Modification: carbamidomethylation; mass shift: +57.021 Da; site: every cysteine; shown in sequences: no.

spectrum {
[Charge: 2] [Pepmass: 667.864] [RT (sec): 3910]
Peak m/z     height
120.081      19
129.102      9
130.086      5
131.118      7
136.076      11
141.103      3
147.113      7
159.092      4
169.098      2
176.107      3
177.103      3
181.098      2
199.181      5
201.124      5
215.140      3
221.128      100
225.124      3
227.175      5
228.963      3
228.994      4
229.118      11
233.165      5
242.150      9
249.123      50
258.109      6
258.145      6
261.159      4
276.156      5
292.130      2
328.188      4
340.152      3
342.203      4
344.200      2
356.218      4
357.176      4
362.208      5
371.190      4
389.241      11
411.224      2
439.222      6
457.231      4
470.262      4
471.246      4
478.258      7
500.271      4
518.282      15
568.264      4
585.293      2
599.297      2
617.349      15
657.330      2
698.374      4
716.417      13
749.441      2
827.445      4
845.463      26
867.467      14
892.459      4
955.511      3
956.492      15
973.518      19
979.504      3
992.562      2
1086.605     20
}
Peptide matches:
1. TFLQEVVELEK - high, 99%
Calculated mass: 1333.7129 Da
Explained intensity: 79%
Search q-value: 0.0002
Precursor neutral mass: 1333.713 Da
Annotated peaks:
- immonium F, 120.081
- y1-H2O, 129.102
- y1-NH3, 130.086
- y1, 147.113
- int(EV-CO), 201.124
- a2, 221.128
- int(EV), 229.118
- int(FL-CO), 233.165
- int(LQ), 242.150
- b2, 249.123
- int(QE), 258.109
- y2-H2O, 258.145
- int(FL), 261.159
- y2, 276.156
- int(EVV), 328.188
- int(VEL), 342.203
- b3-H2O, 344.200
- int(QEV), 357.176
- b3, 362.208
- int(LQE), 371.190
- y3, 389.241
- int(EVVE), 457.231
- int(LQEV), 470.262
- int(VELE), 471.246
- y8-H2O^2, 478.258
- y4-H2O, 500.271
- y4, 518.282
- y5, 617.349
- y6, 716.417
- y7-H2O, 827.445
- y7, 845.463
- y8-H2O, 955.511
- y8-NH3, 956.492
- y8, 973.518
- y9, 1086.605

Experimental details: The sample: organism: Metallosphaera javensis; material: whole cells; treatment: none (host monoculture). The proteins were cleaved with trypsin. MS instrument: Orbitrap Exploris 480 | fragmentation: HCD.